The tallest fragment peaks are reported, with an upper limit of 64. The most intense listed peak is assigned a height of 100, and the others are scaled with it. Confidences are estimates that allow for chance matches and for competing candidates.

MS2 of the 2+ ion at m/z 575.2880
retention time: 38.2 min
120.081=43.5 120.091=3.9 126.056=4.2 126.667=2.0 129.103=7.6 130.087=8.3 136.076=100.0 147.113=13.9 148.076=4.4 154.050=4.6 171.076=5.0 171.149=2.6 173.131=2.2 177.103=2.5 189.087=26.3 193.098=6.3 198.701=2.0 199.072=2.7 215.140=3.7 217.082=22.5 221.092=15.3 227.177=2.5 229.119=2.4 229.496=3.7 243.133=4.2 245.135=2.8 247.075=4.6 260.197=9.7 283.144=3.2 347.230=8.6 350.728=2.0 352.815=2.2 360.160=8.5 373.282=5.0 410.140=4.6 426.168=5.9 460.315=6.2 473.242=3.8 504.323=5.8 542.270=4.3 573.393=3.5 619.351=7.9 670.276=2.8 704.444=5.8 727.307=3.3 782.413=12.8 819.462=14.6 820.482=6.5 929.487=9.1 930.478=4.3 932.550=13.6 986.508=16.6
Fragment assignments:
| m/z | ion |
|---|---|
| 147.113 | y1 |
| 260.197 | y2 |
| 373.282 | y3 |
| 504.323 | y4 |
| 619.351 | y5 |
| 782.413 | y6 |
| 929.487 | y7 |
| 986.508 | y8 |
| 221.092 | b2 |
| 129.103 | y1-H2O |
| 130.087 | y1-NH3 |
| 193.098 | a2 |
| 227.177 | internal LL |
| 245.135 | internal ML |
| 247.075 | internal DM |
| 360.160 | internal DML |
| 410.140 | internal YDM |
| 426.168 | internal FYD |
| 473.242 | internal DMLL |
| 120.081 | imm. F |
| 136.076 | imm. Y |
Assignment: YGFYDMLLK
Probability: 99%
Modified residues: none
Chemical formula: C56H80N10O14S
Calculated monoisotopic mass: 1148.5576 Da
Error: +3.3 ppm
Share of listed intensity explained: 62%
Bonds covered: 8 of 8
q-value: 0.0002
Residues whose order the peaks leave open: none

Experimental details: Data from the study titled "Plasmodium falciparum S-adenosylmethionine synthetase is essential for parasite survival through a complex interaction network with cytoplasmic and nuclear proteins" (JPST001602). Sample details: organism: Plasmodium falciparum; strain: NF54; extract: streptavidin pull-down of biotinylated proteins; method: nanoLC-MS/MS Orbitrap Exploris 480 DDA positive mode. Digest: trypsin. Fragmentation by HCD.